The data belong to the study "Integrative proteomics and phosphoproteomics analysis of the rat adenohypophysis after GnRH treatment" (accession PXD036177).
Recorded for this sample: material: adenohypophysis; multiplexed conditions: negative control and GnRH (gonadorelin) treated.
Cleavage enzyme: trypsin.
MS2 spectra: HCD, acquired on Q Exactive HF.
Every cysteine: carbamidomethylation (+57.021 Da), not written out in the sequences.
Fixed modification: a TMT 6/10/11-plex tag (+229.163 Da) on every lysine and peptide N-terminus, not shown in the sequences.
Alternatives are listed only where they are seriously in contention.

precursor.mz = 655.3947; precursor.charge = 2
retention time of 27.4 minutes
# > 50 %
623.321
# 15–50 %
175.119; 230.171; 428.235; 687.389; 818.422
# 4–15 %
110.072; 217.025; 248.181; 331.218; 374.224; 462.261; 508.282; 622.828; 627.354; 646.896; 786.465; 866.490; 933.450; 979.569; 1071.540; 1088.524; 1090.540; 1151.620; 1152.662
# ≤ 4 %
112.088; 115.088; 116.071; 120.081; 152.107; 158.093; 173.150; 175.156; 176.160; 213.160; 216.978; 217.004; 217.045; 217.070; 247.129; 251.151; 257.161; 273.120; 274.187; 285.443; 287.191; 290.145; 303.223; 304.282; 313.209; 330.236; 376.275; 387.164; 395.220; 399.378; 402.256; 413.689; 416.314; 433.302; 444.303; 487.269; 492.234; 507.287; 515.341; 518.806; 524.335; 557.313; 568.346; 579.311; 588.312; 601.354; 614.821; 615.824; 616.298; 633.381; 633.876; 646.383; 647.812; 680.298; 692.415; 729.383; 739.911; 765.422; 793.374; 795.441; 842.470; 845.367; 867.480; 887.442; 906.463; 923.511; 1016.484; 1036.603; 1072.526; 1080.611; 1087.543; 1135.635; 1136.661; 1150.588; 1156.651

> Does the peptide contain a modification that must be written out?
None.

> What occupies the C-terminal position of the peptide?
Arginine (R)

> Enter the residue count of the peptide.
The peptide has 10 residues.

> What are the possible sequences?
TLAGDVHIVR, near certain, 99%

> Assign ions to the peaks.
110.072 H immonium | 112.088 R-NH3 immonium | 158.093 y1-NH3 | 175.119 y1 | 230.171 cleaved tag | 257.161 y2-NH3 | 274.187 y2 | 303.223 a1 | 331.218 b1 | 416.314 a2 | 444.303 b2 | 462.261 b7++ | 515.341 b3 | 518.806 b8++ | 524.335 y4 | 568.346 b9++ | 646.383 p-H2O++ | 687.389 b5 | 786.465 b6 | 795.441 y7 | 866.490 y8 | 923.511 b7 | 979.569 y9 | 1036.603 b8